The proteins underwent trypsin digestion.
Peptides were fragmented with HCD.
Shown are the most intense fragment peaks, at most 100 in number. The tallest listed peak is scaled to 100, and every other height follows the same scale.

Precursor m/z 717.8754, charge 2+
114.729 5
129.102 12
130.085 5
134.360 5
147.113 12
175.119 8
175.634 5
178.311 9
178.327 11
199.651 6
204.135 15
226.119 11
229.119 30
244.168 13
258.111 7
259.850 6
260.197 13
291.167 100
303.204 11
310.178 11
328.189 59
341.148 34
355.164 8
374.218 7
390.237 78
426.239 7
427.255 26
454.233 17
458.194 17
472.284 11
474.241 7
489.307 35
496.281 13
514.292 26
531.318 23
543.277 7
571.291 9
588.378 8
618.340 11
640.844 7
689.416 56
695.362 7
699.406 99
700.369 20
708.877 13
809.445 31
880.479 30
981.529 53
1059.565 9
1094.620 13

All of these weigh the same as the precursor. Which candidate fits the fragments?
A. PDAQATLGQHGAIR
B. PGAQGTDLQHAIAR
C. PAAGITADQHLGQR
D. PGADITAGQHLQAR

D, which is PGADITAGQHLQAR.

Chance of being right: 0.99
Labelled peaks: 175.119: y1; 374.218: y3; 809.445: y7; 880.479: y8; 981.529: y9; 1094.620: y10; 640.844: y12 2+; 226.119: b3; 341.148: b4; 454.233: b5; 426.239: a5; 708.877: precursor-H2O 2+